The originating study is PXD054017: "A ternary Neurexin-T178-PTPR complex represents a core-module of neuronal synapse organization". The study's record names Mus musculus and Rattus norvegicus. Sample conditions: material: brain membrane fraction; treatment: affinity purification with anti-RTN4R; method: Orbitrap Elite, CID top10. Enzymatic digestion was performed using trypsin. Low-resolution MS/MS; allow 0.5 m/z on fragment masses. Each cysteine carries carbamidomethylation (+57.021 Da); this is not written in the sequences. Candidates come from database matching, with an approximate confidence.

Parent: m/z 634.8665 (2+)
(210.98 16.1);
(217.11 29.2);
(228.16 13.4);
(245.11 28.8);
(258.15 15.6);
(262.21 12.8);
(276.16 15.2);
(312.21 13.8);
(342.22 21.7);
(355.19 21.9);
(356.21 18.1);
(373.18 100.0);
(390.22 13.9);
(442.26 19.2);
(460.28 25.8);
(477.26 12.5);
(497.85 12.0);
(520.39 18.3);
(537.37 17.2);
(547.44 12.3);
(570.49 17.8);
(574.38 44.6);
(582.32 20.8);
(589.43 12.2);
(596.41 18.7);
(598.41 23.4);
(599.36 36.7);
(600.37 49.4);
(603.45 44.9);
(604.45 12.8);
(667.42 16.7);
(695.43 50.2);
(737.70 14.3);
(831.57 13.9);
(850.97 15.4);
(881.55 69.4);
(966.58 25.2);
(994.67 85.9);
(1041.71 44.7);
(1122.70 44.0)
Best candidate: ARPLWAWLQK 0.99
Monoisotopic mass: 1267.7190 Da
Precursor mass error: -0.4 ppm
Matched intensity: 45%
Order not fixed by the main ion series: P3-L4, W5-A6
Marked peaks: b2 228.16 | y2-17 258.15 | b8^2 497.85 | y4 574.38 | a5 596.41 | y9^2 599.36 | a6 667.42 | b6 695.43 | y6 831.57 | b7 881.55 | a8 966.58 | b8 994.67 | y8 1041.71 | b9 1122.70